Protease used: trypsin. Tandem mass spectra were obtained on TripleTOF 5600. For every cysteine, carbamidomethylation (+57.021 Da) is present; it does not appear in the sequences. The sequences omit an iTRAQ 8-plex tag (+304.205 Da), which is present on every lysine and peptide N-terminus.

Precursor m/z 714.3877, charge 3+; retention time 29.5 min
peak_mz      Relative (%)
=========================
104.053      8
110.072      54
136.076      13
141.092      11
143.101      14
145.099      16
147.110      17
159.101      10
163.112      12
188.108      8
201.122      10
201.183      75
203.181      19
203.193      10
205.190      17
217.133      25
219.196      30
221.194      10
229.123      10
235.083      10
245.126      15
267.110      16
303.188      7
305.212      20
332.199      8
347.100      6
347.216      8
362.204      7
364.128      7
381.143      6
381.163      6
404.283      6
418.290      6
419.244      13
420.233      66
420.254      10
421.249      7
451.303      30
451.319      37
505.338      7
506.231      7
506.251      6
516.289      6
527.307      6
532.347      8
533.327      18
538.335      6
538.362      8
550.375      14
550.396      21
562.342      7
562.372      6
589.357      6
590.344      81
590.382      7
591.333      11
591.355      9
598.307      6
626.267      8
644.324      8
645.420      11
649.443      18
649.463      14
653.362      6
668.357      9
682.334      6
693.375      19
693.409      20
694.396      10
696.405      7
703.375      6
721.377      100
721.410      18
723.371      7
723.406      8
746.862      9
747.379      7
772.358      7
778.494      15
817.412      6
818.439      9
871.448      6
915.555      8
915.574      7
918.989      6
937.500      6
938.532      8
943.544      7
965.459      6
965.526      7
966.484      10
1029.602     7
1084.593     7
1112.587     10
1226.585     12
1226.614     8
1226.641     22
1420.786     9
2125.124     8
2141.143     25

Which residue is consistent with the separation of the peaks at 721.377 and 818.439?
The interval measures 97.062 and matches proline (P), residue mass 97.053.

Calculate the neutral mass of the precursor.
Neutral mass = 3 × (m/z − 1.00728) = 2140.141 Da.

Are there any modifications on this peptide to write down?
No, none.

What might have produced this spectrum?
{"DLGMPFFNHEVVK": 0.99}

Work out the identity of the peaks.
104.05 → immonium M
110.07 → immonium H
305.21 → tag ion
420.23 → b1
451.32 → y1
505.34 → a2
533.33 → b2
550.40 → y2
562.34 → a3
590.34 → b3
649.46 → y3
653.36 → y8-H2O++
682.33 → b9++
703.38 → b4-H2O
721.38 → b4
746.86 → b10++
778.49 → y4
818.44 → b5
915.56 → y5
965.53 → b6
1029.60 → y6
1112.59 → b7
1226.61 → b8
1420.79 → y9

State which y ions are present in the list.
y1, y2, y3, y4, y5, y6 and y9.

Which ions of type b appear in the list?
b1, b2, b3, b4, b5, b6, b7, b8, b9 and b10.

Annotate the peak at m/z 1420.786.
m/z 1420.786 = y9; the last 9 residues (PFFNHEVVK), charge 1+.

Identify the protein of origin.
MI domain-containing protein (Ahy_B01g054119, A0A445ATC1), residues 612 to 624 (not unique: other genes encoding it, 1).